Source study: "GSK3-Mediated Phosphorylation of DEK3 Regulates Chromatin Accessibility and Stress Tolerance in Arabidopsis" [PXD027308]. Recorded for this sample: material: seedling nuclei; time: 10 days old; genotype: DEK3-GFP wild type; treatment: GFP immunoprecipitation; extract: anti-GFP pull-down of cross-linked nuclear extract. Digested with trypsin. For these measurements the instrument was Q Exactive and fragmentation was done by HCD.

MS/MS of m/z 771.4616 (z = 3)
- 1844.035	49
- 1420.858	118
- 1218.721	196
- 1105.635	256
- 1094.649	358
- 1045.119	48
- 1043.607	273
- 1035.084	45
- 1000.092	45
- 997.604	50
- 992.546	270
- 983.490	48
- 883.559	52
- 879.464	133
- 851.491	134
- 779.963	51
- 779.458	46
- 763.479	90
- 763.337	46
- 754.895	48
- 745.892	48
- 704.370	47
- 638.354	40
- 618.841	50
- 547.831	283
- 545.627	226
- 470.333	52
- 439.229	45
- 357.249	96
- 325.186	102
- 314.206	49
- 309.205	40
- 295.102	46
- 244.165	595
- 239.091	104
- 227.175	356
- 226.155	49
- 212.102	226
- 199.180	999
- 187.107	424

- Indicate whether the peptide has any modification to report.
  No.

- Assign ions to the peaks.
  244.165: y2 +PK
357.249: y3 +L
470.333: y4 +L
883.559: y8
997.604: y9 +N
1094.649: y10 +P
547.831: y10++
1420.858: y14
779.458: y15++ +H
1000.092: y20++
1043.607: y21++ +S
227.175: b2 +LL
314.206: b3 +S
1105.635: b12
1218.721: b13 +L
226.155: y2-H2O
1035.084: y21-NH3++
199.180: a2
187.107: int SV
212.102: int PN
325.186: int LPN
439.229: int PNIN
779.963: y15++ 13C

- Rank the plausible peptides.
  LLSGVTIAHGGVLPNINSVLLPK, 0.99

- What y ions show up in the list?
  y2, y3, y4, y8, y9, y10, y14, y15, y20 and y21.

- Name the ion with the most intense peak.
  At m/z 199.180 the ion is a2, which denotes the first 2 residues (LL), charge 1+, minus CO.

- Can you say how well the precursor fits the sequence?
  m/z (calc) = 771.4615; error = +0.1 ppm.

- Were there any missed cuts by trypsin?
  Zero.